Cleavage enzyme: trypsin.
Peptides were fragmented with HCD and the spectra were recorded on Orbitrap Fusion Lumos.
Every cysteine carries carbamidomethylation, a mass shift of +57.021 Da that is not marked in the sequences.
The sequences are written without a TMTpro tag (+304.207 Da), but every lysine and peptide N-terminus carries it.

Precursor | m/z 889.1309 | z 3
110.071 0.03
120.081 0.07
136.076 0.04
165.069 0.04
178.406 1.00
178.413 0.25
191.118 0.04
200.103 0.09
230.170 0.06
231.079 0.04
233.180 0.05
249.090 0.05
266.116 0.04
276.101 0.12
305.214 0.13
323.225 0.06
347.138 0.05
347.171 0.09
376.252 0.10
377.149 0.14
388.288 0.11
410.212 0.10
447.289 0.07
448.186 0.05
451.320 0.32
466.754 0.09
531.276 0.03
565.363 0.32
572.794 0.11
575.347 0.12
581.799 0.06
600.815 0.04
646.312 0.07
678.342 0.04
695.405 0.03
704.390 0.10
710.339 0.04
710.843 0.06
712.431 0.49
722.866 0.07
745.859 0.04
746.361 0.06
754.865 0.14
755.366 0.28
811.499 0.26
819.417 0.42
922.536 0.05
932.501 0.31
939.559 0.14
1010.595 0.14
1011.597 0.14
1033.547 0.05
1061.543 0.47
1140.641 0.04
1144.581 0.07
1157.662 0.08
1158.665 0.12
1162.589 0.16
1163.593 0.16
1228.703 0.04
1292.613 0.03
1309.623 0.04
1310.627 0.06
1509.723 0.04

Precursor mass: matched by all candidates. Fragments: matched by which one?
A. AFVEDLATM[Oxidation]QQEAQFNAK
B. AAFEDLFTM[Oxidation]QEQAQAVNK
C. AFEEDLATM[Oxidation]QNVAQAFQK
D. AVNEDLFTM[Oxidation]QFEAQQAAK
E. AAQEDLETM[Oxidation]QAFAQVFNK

E, AAQEDLETM[Oxidation]QAFAQVFNK.

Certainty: 99%
Assigned peaks:
| m/z | ion |
|---|---|
| 120.081 | imm. F |
| 200.103 | internal AQ |
| 231.079 | internal TM[Oxidation]-H2O |
| 249.090 | internal TM[Oxidation] |
| 276.101 | internal M[Oxidation]Q |
| 305.214 | whole tag |
| 347.138 | internal M[Oxidation]QA |
| 347.171 | internal QAF |
| 376.252 | b1 |
| 377.149 | internal TM[Oxidation]Q |
| 447.289 | b2 |
| 448.186 | internal TM[Oxidation]QA |
| 451.320 | y1 |
| 565.363 | y2 |
| 575.347 | b3 |
| 695.405 | y3-NH3 |
| 704.390 | b4 |
| 712.431 | y3 |
| 811.499 | y4 |
| 819.417 | b5 |
| 922.536 | y5-NH3 |
| 932.501 | b6 |
| 939.559 | y5 |
| 1010.595 | y6 |
| 1011.597 | y6 M+1 |
| 1033.547 | a7 |
| 1061.543 | b7 |
| 1140.641 | y7-NH3 |
| 1144.581 | b8-H2O |
| 1157.662 | y7 |
| 1158.665 | y7 M+1 |
| 1162.589 | b8 |
| 1163.593 | b8 M+1 |
| 1228.703 | y8 |
| 1309.623 | b9 |
| 1310.627 | b9 M+1 |